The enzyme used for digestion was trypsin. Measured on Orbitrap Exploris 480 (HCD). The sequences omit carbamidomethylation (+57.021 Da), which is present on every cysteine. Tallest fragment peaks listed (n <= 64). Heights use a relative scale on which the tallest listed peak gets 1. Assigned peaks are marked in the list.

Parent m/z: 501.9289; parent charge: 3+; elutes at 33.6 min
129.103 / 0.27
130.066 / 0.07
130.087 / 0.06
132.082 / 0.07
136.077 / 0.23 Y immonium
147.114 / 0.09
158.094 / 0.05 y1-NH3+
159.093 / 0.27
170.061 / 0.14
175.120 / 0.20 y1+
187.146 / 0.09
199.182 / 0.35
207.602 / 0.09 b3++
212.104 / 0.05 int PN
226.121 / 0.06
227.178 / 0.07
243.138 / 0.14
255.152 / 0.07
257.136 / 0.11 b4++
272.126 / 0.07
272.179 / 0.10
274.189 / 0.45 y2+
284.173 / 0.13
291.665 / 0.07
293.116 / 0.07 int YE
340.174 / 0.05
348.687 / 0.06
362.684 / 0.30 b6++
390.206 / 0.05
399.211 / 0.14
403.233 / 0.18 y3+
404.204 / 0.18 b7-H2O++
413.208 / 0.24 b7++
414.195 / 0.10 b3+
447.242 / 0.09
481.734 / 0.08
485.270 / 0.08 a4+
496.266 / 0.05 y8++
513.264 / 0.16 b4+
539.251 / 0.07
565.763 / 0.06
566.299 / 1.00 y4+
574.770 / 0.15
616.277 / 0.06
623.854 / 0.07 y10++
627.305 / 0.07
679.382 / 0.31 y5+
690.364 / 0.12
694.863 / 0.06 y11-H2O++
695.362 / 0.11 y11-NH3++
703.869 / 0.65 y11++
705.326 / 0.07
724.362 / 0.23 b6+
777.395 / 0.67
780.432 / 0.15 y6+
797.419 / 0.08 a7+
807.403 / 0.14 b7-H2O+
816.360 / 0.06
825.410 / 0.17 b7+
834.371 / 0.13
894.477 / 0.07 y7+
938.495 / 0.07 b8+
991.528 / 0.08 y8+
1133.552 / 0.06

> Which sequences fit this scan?
PCRVPNTLYEVR
Posterior probability: 0.99

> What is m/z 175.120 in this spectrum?
Ion y1+ is the peak at m/z 175.120: the last residue (R), charge 1+.

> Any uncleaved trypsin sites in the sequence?
Count: 1. Location: after R3.